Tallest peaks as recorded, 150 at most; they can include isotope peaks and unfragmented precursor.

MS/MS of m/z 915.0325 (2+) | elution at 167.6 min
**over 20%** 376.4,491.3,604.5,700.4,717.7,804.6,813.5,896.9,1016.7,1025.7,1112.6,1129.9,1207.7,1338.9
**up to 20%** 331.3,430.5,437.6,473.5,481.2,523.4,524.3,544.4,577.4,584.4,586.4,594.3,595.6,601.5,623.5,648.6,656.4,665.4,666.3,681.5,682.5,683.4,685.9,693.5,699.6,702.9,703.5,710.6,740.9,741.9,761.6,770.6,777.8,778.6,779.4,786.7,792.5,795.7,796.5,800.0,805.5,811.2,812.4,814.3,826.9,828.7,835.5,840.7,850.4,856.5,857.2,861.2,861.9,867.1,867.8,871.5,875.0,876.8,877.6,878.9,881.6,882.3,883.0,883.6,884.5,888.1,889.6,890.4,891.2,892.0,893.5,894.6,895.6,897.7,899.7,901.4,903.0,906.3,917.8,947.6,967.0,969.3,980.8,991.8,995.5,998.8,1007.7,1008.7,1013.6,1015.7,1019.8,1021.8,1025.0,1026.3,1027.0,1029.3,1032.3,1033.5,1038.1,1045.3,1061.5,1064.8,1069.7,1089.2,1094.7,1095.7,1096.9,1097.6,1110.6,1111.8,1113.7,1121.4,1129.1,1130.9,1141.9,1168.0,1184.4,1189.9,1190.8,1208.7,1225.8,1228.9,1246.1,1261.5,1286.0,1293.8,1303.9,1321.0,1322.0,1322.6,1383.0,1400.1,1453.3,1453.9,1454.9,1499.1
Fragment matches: 804.6 is y5, 1129.9 is y8, 1016.7 is y7, 604.5 is y3, 1025.7 is b10, 491.3 is y2, 813.5 is b8, 1338.9 is b13, 717.7 is y4, 376.4 is y1, 700.4 is b7, 1112.6 is b11, 1400.1 is y11, 1008.7 is b10-NH3, 895.6 is b9-NH3, 1286.0 is y10, 1453.9 is b14, 683.4 is b7-NH3, 1225.8 is b12, 894.6 is b9-H2O, 796.5 is b8-NH3, 1094.7 is b11-H2O, 1007.7 is b10-H2O, 814.3 is y13(2+), 906.3 is prec-H2O(2+), 1321.0 is b13-H2O, 1322.0 is b13-H2O+i, 805.5 is y5+i, 682.5 is b7-H2O, 899.7 is y6-H2O, 1111.8 is y8-H2O, 584.4 is b6-NH3, 1228.9 is y9, 331.3 is b3, 601.5 is b6, 1130.9 is y8+i, 1113.7 is b11+i, 699.6 is y4-H2O, 1499.1 is y12, 917.8 is y6, 544.4 is b5, 1454.9 is b14+i
Best candidate: SDQVNGVLVLSLLDK[+229.1629] 99%
PTMs: a TMT 6/10/11-plex tag on K15 | Chemical formula: C78[13C]4H142N19[15N]O26 | Monoisotopic mass: 1828.0509 Da | Mass error: -0.2 ppm | Protein: Caveolae-associated protein 1 (Cavin1, O54724) | Organism: Mus musculus | Precursor neutral mass: 1828.050 Da

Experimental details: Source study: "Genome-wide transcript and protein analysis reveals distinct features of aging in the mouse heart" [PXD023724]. The sample originates from Mus musculus. Experimental condition: strain: Diversity Outbred; material: heart; mixed in run: 10 mice of ages 6, 12 and 18 months, both sexes. Peptides were generated by digestion with trypsin. Acquisition details: instrument Orbitrap Fusion, fragmentation CID. Expect fragment mass errors of up to 0.5 m/z.